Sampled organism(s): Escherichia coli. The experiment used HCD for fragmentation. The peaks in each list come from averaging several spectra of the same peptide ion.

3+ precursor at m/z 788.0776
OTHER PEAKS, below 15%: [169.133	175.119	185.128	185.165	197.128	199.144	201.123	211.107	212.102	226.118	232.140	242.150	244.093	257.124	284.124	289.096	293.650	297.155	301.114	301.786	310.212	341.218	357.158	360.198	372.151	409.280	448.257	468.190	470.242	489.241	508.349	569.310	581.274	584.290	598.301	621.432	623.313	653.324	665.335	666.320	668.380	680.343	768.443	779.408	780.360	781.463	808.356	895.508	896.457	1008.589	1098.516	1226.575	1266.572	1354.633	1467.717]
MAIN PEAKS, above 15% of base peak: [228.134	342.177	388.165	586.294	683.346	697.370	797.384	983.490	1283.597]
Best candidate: VQC[Carbamidomethyl]PVLVVIAGQDSVNPPEQGR
How sure: almost certain
Chemical formula: C101H168N30O33S | Matched intensity: 87%
Annotation: int PV-CO 169.133, y1 175.119, int IA 185.128, int PV 197.128, int VV 199.144, b2-NH3 211.107, int NP 212.102, b2 228.134, y2 232.140, int IAG 242.150, int QD 244.093, int AGQ 257.124, int QC[Carbamidomethyl] 289.096, y5^2+ 293.650, int GQD 301.114, int PVL 310.212, int VIAG 341.218, y6^2+ 342.177, int C[Carbamidomethyl]PV 357.158, y3 360.198, int AGQD 372.151, b3 388.165, int PVLV 409.280, b4-NH3 468.190, int C[Carbamidomethyl]PVL 470.242, y4 489.241, int PVLVV 508.349, b5 584.290, y5 586.294, int PVLVVI 621.432, y6-H2O 665.335, y6-NH3 666.320, b6-NH3 680.343, y6 683.346, b6 697.370, b7-NH3 779.408, y7-NH3 780.360, y7 797.384, b8 895.508, y8 896.457, y9 983.490, b9 1008.589, y10 1098.516, y11 1226.575, y12-NH3 1266.572, y12 1283.597, y13 1354.633, y14 1467.717